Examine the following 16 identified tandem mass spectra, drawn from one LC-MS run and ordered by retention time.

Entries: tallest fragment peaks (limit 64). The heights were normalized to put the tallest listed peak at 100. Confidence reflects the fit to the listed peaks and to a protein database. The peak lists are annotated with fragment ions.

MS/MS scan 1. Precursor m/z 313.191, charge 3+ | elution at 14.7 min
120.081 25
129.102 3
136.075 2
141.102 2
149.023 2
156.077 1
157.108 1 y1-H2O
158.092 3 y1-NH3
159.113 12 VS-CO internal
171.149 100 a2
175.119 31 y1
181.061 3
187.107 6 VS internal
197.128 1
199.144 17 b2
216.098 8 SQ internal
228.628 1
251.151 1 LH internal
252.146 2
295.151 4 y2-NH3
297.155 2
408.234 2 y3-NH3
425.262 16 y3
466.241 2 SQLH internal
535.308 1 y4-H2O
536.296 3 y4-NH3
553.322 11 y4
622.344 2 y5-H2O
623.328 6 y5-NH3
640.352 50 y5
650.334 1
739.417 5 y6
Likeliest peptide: VVVSQLHR
Confidence: very strong

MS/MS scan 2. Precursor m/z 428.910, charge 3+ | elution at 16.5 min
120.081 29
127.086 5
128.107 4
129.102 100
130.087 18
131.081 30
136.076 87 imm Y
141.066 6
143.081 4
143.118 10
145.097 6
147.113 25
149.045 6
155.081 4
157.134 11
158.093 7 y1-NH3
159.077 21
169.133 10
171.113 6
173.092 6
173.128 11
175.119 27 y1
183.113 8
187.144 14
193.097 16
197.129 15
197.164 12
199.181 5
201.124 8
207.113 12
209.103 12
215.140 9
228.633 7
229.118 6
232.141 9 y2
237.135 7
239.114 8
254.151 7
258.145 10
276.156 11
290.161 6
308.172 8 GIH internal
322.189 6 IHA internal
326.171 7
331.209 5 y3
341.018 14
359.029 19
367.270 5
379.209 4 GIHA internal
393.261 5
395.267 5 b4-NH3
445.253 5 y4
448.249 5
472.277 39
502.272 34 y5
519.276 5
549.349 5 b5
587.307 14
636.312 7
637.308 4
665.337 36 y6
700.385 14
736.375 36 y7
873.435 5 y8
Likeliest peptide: KLGIHAYGNVGR
Confidence: very strong

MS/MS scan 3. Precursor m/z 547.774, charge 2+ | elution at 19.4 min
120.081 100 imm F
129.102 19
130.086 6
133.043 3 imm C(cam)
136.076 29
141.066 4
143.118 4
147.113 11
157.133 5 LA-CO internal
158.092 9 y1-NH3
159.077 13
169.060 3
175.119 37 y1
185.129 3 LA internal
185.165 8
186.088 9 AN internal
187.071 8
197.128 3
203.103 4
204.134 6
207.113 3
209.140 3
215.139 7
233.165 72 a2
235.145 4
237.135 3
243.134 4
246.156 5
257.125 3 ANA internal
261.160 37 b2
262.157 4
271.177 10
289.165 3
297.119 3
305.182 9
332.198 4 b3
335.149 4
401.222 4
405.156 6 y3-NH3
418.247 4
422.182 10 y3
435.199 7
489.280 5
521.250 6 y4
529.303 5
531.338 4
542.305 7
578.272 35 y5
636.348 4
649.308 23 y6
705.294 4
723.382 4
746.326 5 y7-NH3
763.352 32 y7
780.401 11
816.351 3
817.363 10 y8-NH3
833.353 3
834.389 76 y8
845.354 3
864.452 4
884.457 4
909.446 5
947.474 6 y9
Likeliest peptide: FLANAGVC[+57.0215]SR
Confidence: very strong

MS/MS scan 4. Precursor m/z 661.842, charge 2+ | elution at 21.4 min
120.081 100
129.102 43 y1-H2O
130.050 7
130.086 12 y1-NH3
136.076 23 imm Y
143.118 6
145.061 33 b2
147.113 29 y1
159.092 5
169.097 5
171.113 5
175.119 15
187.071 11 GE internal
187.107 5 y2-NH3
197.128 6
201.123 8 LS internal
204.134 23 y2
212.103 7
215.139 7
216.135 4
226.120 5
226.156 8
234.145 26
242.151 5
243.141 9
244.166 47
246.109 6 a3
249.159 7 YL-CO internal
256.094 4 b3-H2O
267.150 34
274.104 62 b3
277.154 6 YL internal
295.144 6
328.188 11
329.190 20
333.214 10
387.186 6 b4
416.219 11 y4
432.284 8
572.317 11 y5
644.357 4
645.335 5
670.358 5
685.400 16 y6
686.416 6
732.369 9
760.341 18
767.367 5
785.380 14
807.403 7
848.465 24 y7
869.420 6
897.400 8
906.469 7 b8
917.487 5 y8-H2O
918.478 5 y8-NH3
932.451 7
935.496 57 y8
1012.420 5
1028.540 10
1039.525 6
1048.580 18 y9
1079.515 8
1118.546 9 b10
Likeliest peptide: SGELSYLRPDGK selected as M+1
Confidence: strong

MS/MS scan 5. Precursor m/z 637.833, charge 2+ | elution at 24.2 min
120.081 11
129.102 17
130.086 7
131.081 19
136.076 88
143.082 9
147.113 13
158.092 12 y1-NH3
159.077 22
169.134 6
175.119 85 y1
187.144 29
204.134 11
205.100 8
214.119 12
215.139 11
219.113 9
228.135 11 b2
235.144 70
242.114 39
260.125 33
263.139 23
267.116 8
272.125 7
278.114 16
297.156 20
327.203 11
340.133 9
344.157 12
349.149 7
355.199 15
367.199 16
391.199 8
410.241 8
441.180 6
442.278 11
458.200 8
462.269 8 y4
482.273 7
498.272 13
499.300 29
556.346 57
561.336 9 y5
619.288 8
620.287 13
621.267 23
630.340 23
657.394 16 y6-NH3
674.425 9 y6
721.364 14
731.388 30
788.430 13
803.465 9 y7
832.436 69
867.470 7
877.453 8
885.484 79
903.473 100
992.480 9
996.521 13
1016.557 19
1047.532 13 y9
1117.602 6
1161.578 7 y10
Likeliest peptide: INDEELVTVSR
Confidence: strong

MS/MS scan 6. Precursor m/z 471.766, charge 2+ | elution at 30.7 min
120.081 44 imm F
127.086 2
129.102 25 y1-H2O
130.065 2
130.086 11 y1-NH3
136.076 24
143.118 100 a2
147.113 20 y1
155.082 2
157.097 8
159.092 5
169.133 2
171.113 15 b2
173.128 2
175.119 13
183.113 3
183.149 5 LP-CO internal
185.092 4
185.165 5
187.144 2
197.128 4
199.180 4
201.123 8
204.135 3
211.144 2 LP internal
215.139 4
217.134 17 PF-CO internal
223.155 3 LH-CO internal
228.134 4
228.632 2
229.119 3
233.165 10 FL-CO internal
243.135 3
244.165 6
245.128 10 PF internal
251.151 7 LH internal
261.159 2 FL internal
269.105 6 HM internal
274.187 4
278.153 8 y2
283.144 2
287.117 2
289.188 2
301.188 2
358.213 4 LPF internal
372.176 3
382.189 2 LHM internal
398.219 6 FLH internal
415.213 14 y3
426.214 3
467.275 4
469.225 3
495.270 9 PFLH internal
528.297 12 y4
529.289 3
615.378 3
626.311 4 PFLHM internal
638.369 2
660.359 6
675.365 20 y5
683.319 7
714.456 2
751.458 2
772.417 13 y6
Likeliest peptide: GLPFLHMK
Confidence: very strong

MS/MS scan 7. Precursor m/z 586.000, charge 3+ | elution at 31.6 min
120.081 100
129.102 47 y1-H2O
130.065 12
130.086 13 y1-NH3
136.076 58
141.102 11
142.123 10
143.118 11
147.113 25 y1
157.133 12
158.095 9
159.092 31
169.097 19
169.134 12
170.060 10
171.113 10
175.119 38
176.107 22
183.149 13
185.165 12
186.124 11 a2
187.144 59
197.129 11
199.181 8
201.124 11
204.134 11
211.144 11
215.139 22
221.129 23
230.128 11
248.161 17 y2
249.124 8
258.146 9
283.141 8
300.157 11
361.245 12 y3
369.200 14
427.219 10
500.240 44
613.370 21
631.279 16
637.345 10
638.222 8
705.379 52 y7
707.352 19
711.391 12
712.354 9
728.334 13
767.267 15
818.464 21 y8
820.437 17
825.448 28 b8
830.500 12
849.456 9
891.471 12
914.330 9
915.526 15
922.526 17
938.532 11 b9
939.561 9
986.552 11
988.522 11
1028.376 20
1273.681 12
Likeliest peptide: VNGKPLTDIIGTDALTK
Confidence: strong

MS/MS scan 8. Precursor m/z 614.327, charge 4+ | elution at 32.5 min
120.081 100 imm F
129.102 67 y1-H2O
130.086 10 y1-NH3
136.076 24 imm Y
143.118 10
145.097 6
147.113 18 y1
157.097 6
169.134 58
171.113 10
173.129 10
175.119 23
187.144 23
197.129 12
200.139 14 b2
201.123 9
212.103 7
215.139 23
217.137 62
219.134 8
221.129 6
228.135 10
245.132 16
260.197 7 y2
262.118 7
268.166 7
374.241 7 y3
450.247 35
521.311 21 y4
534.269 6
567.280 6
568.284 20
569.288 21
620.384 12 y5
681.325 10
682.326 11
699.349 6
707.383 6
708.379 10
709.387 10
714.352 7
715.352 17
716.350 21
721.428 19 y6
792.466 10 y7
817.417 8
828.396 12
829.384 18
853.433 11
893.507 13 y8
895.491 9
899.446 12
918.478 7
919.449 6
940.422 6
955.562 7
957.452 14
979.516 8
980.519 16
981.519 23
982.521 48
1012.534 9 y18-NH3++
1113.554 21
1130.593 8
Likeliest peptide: AKVDNYKELGLNSETATVFNLK
Confidence: strong

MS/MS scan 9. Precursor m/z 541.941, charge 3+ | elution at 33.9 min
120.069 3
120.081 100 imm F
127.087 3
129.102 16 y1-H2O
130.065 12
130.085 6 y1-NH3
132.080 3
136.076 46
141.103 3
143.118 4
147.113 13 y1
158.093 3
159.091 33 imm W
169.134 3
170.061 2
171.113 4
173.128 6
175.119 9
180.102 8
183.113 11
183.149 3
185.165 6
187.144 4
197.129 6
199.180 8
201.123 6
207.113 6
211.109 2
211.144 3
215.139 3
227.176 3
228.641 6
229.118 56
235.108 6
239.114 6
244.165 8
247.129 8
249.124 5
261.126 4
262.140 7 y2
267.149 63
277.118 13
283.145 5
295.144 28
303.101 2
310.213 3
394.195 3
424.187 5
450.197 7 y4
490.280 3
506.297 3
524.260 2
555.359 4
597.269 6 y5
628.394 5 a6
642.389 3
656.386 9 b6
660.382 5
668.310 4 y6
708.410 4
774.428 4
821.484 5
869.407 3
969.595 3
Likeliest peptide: IFRPAAWNAFGMDK
Confidence: strong

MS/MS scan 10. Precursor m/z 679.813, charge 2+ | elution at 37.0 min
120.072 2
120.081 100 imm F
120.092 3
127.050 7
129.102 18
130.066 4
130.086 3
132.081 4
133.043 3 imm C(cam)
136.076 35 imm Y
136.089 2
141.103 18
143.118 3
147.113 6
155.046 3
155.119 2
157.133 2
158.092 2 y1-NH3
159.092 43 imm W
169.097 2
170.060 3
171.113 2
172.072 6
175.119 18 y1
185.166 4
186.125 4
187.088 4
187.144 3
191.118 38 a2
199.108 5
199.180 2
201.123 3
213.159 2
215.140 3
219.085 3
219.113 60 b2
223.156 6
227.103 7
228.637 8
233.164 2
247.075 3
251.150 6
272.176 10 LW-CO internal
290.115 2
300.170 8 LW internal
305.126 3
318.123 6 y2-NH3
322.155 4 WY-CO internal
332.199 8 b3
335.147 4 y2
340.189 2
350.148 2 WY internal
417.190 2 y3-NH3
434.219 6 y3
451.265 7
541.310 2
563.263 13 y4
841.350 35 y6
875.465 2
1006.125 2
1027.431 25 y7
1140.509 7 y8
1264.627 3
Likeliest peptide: FALWYDEVC[+57.0215]R
Confidence: very strong

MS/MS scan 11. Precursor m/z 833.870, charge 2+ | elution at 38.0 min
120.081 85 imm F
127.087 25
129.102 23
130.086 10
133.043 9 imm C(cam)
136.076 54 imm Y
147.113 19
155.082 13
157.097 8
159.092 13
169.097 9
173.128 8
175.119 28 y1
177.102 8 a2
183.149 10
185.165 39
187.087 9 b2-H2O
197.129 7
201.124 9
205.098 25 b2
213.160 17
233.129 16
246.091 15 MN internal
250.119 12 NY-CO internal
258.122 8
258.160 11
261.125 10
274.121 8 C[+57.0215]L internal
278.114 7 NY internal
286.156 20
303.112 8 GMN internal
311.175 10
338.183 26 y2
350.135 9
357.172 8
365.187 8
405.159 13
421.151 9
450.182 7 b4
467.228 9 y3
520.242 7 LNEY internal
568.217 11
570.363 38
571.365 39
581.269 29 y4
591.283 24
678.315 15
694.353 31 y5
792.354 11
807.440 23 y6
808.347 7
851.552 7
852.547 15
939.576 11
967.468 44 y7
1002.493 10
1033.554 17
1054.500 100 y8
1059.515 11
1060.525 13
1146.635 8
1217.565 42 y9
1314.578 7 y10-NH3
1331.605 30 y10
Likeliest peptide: FGMNYSC[+57.0215]LLNEYR
Confidence: very strong

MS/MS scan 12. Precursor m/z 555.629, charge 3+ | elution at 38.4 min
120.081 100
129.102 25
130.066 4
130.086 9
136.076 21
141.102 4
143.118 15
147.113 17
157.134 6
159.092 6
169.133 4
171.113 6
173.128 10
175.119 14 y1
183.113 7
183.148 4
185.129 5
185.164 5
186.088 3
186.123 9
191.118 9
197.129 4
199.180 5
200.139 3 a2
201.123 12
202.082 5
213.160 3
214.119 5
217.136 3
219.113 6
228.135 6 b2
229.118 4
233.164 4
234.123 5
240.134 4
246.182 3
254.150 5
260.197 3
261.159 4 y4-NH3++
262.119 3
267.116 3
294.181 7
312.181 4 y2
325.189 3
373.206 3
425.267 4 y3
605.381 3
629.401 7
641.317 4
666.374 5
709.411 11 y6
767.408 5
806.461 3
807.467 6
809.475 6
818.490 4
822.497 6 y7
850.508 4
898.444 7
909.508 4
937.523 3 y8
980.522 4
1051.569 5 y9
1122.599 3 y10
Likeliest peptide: INSDLANDLGNLLHR
Confidence: strong

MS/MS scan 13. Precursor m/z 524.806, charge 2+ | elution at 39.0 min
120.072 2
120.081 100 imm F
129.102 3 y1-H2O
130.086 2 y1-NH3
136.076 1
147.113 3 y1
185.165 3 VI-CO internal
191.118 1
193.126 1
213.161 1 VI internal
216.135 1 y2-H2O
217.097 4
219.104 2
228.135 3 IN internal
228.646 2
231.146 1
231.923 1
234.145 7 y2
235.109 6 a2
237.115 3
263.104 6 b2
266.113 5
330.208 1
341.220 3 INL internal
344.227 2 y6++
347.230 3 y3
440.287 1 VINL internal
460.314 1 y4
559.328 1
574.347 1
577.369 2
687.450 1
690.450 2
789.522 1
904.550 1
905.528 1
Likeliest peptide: FDVINLISK
Confidence: very strong

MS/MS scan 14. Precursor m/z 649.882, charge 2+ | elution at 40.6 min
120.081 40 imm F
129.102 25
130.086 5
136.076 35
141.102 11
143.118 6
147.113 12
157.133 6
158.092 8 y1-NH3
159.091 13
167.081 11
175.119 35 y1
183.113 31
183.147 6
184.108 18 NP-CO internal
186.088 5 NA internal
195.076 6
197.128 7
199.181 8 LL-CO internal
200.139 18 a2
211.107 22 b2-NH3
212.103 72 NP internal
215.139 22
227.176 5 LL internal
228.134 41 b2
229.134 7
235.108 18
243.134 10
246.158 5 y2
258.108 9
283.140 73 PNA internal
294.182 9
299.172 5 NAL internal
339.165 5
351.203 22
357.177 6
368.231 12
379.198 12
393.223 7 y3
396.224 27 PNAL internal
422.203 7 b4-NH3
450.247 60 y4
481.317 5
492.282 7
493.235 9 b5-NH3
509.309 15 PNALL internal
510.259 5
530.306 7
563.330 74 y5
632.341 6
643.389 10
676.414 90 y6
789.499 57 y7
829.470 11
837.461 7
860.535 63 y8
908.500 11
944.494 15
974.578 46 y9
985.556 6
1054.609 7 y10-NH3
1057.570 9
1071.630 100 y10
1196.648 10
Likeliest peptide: INPNALLIGFAR
Confidence: very strong

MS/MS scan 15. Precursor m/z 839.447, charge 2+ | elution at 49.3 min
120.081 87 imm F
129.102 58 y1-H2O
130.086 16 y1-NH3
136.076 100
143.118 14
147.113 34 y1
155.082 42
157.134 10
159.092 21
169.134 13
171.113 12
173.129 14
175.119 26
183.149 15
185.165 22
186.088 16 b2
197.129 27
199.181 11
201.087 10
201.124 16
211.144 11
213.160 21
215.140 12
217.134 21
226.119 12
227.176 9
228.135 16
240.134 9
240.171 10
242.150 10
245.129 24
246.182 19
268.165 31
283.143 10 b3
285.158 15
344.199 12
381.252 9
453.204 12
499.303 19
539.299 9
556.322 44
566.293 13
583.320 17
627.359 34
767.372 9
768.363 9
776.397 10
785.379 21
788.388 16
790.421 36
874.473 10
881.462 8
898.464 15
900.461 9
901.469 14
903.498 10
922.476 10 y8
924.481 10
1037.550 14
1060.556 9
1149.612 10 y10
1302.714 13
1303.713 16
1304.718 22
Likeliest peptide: GQPFVVQELVDAFTK
Confidence: strong
Probably mixed in: QGVQGISDLITVPGIINLDFADVK, charge 3, m/z 838.13; its peaks: y2 (246.18); b3 (285.16); b6 (583.32); b8 (785.38); b9 (898.46)

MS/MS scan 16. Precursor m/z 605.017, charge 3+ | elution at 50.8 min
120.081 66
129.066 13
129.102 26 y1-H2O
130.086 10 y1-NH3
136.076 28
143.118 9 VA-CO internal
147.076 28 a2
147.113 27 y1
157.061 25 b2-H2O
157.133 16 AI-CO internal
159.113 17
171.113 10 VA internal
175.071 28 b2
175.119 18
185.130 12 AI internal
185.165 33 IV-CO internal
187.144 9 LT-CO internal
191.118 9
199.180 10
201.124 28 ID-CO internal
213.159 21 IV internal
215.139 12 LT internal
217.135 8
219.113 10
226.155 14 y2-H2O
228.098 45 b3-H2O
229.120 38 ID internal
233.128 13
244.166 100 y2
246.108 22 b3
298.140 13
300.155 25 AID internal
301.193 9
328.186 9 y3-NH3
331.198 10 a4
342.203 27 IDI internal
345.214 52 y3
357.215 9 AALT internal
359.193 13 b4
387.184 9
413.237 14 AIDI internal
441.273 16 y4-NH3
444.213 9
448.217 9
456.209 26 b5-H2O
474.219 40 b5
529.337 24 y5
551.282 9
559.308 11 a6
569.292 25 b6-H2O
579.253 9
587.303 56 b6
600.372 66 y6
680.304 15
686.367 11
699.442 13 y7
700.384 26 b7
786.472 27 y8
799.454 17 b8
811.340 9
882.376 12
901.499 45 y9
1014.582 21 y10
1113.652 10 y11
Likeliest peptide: SSAIDIIVIDSVAALTPK
Confidence: very strong

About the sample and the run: For digestion, trypsin was used. The mass spectrometer used was Q Exactive HF, with HCD as the fragmentation method.